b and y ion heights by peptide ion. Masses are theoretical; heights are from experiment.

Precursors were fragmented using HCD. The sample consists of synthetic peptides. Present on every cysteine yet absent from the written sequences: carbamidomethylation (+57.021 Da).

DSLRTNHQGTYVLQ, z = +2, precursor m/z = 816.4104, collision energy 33
147.076 48 y1
260.160 40 y2
359.229 2 y3
412.704 10 b7(2+)
472.251 7 b4
476.733 52 b8(2+)
505.244 43 b9(2+)
522.292 3 y4
555.768 100 b10(2+)
573.299 3 b5
637.300 97 b11(2+)
686.834 55 b12(2+)
687.342 42 b6
743.376 10 b13(2+)
758.897 2 y13(2+)
824.401 37 b7
952.460 13 b8
1009.481 5 b9
1110.529 3 b10
1273.592 5 b11
1372.660 5 b12

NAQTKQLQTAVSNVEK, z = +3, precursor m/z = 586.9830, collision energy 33
147.113 30 y1
186.087 58 b2
276.155 27 y2
314.146 31 b3
336.177 3 b6(2+)
338.187 5 y6(2+)
373.706 2 y7(2+)
375.224 14 y3
392.719 7 b7(2+)
415.194 13 b4
424.230 2 y8(2+)
456.749 5 b8(2+)
488.259 1 y9(2+)
489.267 22 y4
507.272 7 b9(2+)
542.791 2 b10(2+)
543.289 10 b5
576.299 96 y5
671.347 34 b6
672.878 16 y12(2+)
675.367 96 y6
723.402 25 y13(2+)
742.397 3 b14(2+)
746.404 65 y7
784.431 21 b7
787.431 16 y14(2+)
806.918 1 b15(2+)
847.452 100 y8
912.490 6 b8
975.511 17 y9
1084.575 2 b10
1088.595 14 y10
1183.643 1 b11
1216.653 10 y11

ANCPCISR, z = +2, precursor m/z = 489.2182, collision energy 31
175.119 4 y1
186.087 20 b2
262.151 13 y2
316.663 14 y5(2+)
346.118 12 b3
375.235 7 y3
396.678 17 y6(2+)
535.266 16 y4
632.318 100 y5
792.349 29 y6

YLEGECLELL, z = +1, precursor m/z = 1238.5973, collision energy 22
592.261 5 b5
647.343 12 y5
752.292 18 b6
776.386 2 y6
833.407 5 y7
865.376 37 b7
962.450 11 y8
994.419 93 b8
1075.534 1 y9
1107.503 100 b9

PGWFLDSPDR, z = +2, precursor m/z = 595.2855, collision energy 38
155.081 28 b2
175.119 38 y1
290.146 2 y2
341.161 36 b3
387.199 10 y3
474.231 100 y4
488.229 10 b4
589.258 32 y5
702.342 45 y6
716.340 1 b6
849.410 57 y7
1035.489 15 y8
1092.511 46 y9

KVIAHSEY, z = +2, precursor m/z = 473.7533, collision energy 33
182.081 58 y1
228.171 20 b2
275.179 33 b5(2+)
311.124 5 y2
318.695 23 b6(2+)
341.255 12 b3
383.216 23 b7(2+)
398.156 8 y3
412.292 18 b4
535.215 95 y4
549.351 33 b5
606.252 60 y5
636.383 12 b6
719.336 100 y6
765.425 12 b7
818.404 70 y7

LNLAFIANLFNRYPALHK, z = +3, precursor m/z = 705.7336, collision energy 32
147.113 6 y1
228.134 100 b2
284.172 27 y2
341.218 32 b3
397.256 4 y3
412.255 6 b4
559.324 7 b5
565.346 11 y5
573.314 2 y9(2+)
629.856 1 y10(2+)
686.878 10 y11(2+)
722.396 30 y12(2+)
728.409 2 y6
778.938 36 y13(2+)
824.454 4 b14(2+)
852.473 75 y14(2+)
887.991 64 y15(2+)
944.533 39 y16(2+)
998.553 2 y8
1001.555 10 y17(2+)
1145.621 6 y9
1443.786 2 y12

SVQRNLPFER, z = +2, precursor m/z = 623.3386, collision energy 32
175.119 100 y1
187.108 17 b2
304.162 6 y2
315.166 6 b3
349.701 5 b6(2+)
398.227 8 b7(2+)
451.230 4 y3
466.259 8 y7(2+)
471.267 17 b4
530.288 9 y8(2+)
548.283 75 y4
579.823 3 y9(2+)
585.310 21 b5
661.367 24 y5
698.394 60 b6
775.410 47 y6
942.516 23 b8
1071.558 60 b9

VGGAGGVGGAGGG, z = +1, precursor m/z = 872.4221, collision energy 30
190.082 10 y3
214.119 10 b3
285.156 19 b4
342.177 23 b5
375.162 31 y6
399.199 100 b6
474.231 26 y7
498.267 31 b7
531.252 19 y8
555.289 10 b8
588.274 28 y9
612.310 13 b9
683.347 28 b10
716.332 20 y11
773.354 21 y12

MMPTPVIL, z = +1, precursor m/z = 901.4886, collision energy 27
245.186 18 y2
263.088 12 b2
360.141 4 b3
441.307 100 y4
461.189 10 b4
542.355 4 y5
558.241 2 b5
639.408 68 y6
657.310 12 b6
770.394 14 b7

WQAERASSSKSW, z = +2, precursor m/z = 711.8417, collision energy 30
205.097 19 y1
292.129 39 y2
315.145 22 b2
420.224 11 y3
566.281 25 b10(2+)
609.797 100 b11(2+)
618.802 25 y11(2+)
829.395 8 b7
916.427 11 b8
1003.459 31 b9
1037.501 8 y9
1108.538 25 y10
1131.554 39 b10